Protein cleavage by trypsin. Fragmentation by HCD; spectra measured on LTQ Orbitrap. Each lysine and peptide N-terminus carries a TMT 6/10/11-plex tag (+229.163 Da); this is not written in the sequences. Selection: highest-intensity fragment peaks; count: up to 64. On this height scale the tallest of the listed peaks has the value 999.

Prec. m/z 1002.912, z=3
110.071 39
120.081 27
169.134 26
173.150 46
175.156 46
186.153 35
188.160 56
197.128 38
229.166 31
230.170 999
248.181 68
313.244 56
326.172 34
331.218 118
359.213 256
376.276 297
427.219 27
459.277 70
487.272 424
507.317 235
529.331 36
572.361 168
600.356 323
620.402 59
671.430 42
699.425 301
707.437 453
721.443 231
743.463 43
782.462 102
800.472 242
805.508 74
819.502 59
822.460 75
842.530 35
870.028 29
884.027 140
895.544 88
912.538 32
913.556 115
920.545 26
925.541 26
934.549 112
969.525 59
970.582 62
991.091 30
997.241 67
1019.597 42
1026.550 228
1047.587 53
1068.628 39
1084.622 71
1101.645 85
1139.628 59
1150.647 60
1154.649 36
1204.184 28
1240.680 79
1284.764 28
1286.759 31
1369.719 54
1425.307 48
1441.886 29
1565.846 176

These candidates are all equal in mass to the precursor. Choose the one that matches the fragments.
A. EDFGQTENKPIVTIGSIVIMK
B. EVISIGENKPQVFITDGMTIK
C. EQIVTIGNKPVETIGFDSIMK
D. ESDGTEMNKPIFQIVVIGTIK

The peptide is EQIVTIGNKPVETIGFDSIMK (C). Matched b and y ions by option: 4 for A, 3 for B, 30 for C and 2 for D.

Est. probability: 99%
Peak assignments: 376.276 (y1); 507.317 (y2); 620.402 (y3); 707.437 (y4); 822.460 (y5); 969.525 (y6); 1026.550 (y7); 1139.628 (y8); 1240.680 (y9); 1369.719 (y10); 1565.846 (y12); 1047.587 (y15^2); 1154.649 (y17^2); 1204.184 (y18^2); 359.213 (b1); 487.272 (b2); 600.356 (b3); 699.425 (b4); 800.472 (b5); 913.556 (b6); 970.582 (b7); 1084.622 (b8); 1441.886 (b9); 721.443 (b9^2); 819.502 (b11^2); 884.027 (b12^2); 934.549 (b13^2); 991.091 (b14^2); 1019.597 (b15^2); 1150.647 (b17^2); 782.462 (b5-H2O); 895.544 (b6-H2O); 925.541 (b13-H2O^2); 331.218 (a1); 459.277 (a2); 572.361 (a3); 671.430 (a4); 997.241 (prec-NH3^3); 169.134 (internal PV-CO); 197.128 (internal PV); 326.172 (internal PVE); 427.219 (internal PVET); 529.331 (internal GNK); 120.081 (Imm-F); 230.170 (tag ion)